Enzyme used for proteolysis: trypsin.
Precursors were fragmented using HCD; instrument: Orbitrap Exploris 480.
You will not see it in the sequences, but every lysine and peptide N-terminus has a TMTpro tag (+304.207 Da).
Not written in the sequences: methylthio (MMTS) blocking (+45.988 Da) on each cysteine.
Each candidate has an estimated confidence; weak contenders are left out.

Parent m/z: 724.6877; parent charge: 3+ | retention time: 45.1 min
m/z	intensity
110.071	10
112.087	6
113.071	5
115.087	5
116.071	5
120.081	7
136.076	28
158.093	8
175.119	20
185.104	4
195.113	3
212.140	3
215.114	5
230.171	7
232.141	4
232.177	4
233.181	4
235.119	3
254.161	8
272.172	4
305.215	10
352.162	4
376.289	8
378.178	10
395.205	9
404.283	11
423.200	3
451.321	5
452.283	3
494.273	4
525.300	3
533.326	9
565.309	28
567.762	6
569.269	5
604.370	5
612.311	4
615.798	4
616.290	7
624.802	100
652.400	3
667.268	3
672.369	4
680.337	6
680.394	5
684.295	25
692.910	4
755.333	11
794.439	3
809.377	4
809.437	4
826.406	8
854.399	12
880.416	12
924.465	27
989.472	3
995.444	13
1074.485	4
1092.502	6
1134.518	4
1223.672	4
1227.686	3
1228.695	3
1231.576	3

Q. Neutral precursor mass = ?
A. Multiplying (m/z − 1.00728) by 3 gives a neutral mass of 2171.041 Da.

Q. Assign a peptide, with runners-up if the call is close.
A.
  VEFEDPRDAEDAVYGR, secure

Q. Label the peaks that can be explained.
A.
y1+ +R	175.119
y2+ +G	232.141
y3+ +Y	395.205
y4+ +V	494.273
y5+ +A	565.309
y6+ +D	680.337
y7+ +E	809.377
y8+ +A	880.416
y9+ +D	995.444
y11++ +PR	624.802
b1+ +V	404.283
b2+ +E	533.326
b3+ +F	680.394
b4+ +E	809.437
b5+ +D	924.465
y1-NH3+	158.093
y2-NH3+	215.114
y3-NH3+	378.178
y10-NH3+	1134.518
y10-NH3++	567.762
y11-NH3+	1231.576
y11-H2O++	615.798
y11-NH3++	616.290
a1+	376.289
a3+	652.400
internal PR	254.161
internal PRDAE	569.269
internal PRDAED	684.295
R-NH3 immonium	112.087
F immonium	120.081
Y immonium	136.076
tag ion	305.215

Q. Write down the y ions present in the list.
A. y1, y2, y3, y4, y5, y6, y7, y8, y9 and y11.

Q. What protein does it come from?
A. Serine/arginine-rich splicing factor 1 (SRSF1, Q07955), residues 59 to 74.

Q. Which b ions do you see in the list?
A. b1, b2, b3, b4 and b5.